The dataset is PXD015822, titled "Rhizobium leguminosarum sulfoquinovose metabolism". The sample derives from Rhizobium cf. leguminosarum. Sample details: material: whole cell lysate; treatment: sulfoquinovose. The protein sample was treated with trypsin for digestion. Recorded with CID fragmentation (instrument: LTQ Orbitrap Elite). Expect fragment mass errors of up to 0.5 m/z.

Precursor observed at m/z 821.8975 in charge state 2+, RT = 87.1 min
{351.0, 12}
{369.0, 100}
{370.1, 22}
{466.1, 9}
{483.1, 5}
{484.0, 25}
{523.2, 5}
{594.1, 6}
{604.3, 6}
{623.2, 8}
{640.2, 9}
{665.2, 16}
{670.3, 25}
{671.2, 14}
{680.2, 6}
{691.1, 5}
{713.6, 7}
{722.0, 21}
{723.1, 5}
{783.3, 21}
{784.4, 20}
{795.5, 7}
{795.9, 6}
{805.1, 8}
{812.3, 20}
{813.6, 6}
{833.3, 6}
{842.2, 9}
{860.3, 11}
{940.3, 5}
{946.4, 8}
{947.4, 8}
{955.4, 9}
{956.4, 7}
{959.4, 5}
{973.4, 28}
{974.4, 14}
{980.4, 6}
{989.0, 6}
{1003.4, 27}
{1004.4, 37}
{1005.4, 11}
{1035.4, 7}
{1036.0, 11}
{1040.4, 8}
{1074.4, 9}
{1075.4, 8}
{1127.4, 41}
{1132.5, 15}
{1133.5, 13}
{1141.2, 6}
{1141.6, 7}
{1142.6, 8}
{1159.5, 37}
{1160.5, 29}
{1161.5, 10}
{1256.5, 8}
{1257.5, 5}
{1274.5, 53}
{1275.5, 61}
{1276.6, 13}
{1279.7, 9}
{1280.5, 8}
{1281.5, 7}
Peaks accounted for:
369.0 → y3
484.0 → y4
670.3 → y5
783.3 → y6
946.4 → y7
1003.4 → y8
1132.5 → y9
722.0 → y11(2+)
640.2 → b5
860.3 → b7
973.4 → b8
1159.5 → b9
1274.5 → b10
351.0 → y3-H2O
466.1 → y4-H2O
623.2 → b5-NH3
680.2 → b6-NH3
842.2 → b7-H2O
955.4 → b8-H2O
1141.6 → b9-H2O
1256.5 → b10-H2O
483.1 → a4
370.1 → y3+i
671.2 → y5+i
956.4 → b8-H2O+i
974.4 → b8+i
1133.5 → y9+i
1160.5 → b9+i
Potential peptides:
1. VTYFEGYLWDPPR, probability 99%
Modifications: none; Formula: C80H107N17O21; Error: -1.4 ppm; Intensity explained: 57%; Bonds covered: 8 of 12; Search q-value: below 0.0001; Precursor neutral mass: 1641.780 Da; Stretches of unproven order: V1-T2, Y3-F4, P11-R13